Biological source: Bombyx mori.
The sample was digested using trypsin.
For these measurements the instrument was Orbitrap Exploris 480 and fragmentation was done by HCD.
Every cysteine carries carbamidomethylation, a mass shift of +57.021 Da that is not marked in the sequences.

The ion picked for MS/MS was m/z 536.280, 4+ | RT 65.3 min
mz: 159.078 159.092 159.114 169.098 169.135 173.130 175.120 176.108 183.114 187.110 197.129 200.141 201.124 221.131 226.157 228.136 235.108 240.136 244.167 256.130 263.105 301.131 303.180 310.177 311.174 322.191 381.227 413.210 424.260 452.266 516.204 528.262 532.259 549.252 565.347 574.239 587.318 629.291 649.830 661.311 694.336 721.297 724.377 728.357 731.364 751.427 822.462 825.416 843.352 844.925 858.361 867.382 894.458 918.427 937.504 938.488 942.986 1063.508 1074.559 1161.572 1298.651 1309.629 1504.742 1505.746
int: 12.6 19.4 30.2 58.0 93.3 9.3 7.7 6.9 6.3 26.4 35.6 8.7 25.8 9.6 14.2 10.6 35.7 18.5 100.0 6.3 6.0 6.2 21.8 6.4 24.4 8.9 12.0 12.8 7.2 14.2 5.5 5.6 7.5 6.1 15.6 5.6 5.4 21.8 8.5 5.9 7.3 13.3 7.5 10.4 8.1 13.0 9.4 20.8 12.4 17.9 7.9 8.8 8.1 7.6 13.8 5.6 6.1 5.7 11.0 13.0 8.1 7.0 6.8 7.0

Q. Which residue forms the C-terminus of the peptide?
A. K, that is, lysine.

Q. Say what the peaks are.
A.
y2+ 244.167
y3+ 381.227
y4+ 452.266
y5+ 565.347
y6+ 751.427
y7+ 822.462
y8+ 937.504
y9+ 1074.559
y10+ 1161.572
y11+ 1298.651
y11++ 649.830
y12++ 731.364
y14++ 844.925
y15++ 894.458
y16++ 942.986
b2+ 187.110
y2-H2O+ 226.157
b2-H2O+ 169.098
b3-H2O+ 240.136
a2+ 159.114
int SA 159.078
int PV-CO 169.135
int PV 197.129
int NL-CO 200.141
int NL 228.136
int SAP 256.130
int YH 301.131
int PVN 311.174
int LAH 322.191
int PVNL 424.260
int NLYH 528.262
immonium W 159.092

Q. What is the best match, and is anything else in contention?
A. VSAPVNLYHSHDAWLAHPK (very strong)

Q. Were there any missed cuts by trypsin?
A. Missed sites: 0.

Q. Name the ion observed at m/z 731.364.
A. That peak, m/z 731.364, is y12++: the last 12 residues (YHSHDAWLAHPK), charge 2+.